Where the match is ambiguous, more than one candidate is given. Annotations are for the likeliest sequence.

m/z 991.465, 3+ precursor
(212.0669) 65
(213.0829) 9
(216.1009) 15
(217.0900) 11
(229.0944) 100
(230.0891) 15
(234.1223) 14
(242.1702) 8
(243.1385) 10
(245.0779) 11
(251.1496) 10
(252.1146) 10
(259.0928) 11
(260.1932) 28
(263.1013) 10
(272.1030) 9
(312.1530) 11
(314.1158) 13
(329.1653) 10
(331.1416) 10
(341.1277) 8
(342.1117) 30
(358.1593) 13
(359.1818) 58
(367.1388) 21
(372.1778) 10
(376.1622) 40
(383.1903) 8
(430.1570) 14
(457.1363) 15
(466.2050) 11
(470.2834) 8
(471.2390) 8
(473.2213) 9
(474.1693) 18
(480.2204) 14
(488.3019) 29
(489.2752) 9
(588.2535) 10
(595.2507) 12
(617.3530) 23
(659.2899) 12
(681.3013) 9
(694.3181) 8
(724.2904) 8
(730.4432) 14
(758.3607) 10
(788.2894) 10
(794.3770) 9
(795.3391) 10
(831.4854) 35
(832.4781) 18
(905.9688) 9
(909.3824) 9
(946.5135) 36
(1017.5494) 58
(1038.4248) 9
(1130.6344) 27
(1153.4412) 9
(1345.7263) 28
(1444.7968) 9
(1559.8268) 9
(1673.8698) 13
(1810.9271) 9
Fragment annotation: 212.0669 is b2-NH3+, 216.1009 is internal SQ, 229.0944 is b2+, 245.0779 is internal DE, 251.1496 is internal IH, 259.0928 is internal EE, 263.1013 is internal FD, 358.1593 is internal EDI, 367.1388 is internal HND, 372.1778 is internal LEE, 376.1622 is b3+, 430.1570 is internal DENA, 466.2050 is internal HNDV, 480.2204 is internal DIHN, 617.3530 is y5+, 730.4432 is y6+, 788.2894 is b7-NH3+, 831.4854 is y7+, 905.9688 is y16++, 946.5135 is y8+, 1017.5494 is y9+, 1130.6344 is y10+, 1345.7263 is y12+, 1444.7968 is y13+, 1559.8268 is y14+, 1673.8698 is y15+, 1810.9271 is y16+
Candidates: {"NNFDENAEDIHNDVSQLADTLEEVLK": "confident"}
Elemental formula: C125H194N34O50 | Matched intensity: 56% | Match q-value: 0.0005

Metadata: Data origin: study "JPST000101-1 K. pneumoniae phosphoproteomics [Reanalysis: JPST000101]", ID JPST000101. The specimen is from Klebsiella pneumoniae. Experimental condition: extract: phosphopeptide enrichment. Enzyme used for proteolysis: trypsin. Instrument | TripleTOF 5600.